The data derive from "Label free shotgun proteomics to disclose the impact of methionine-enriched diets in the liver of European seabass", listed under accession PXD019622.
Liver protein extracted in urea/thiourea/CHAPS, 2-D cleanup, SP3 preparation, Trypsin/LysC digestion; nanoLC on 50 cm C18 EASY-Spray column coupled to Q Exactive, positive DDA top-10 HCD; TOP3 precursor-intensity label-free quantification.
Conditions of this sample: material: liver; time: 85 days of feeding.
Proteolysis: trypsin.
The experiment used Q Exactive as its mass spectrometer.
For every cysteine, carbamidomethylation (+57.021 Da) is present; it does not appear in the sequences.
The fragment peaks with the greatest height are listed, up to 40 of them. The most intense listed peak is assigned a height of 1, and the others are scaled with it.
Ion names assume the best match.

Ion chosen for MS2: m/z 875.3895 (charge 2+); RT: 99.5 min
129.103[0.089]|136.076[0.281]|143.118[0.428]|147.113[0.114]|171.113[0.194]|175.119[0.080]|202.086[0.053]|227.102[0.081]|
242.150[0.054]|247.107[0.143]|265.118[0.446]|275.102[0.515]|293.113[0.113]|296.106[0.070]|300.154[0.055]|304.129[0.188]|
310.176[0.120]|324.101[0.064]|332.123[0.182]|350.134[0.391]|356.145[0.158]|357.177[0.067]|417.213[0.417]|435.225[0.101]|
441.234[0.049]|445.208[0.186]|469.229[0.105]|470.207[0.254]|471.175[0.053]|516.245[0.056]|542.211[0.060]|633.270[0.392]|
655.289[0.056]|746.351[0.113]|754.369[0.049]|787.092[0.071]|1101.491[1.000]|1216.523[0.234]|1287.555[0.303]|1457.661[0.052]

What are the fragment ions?
y1 at 147.113; y2 at 310.176; y3 at 470.207; y4 at 633.270; y5 at 746.351; y8 at 1101.491; y9 at 1216.523; y10 at 1287.555; y12 at 1457.661; b2 at 293.113; b3 at 350.134; y1-H2O at 129.103; b2-H2O at 275.102; b3-H2O at 332.123; b4-H2O at 445.208; b5-H2O at 516.245; a2 at 265.118; int. GI-CO at 143.118; int. GI at 171.113; int. PE at 227.102; int. GIA at 242.150; int. YC-CO at 296.106; int. IAD at 300.154; int. YC at 324.101; int. PEE at 356.145; int. GIAD at 357.177; int. PEEI at 469.229; int. DPEE at 471.175; Y immonium at 136.076

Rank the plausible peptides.
EYGIADPEEIYCYK
Certainty: secure

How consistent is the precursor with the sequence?
Calculated m/z 875.3875 implies an error of +2.3 ppm.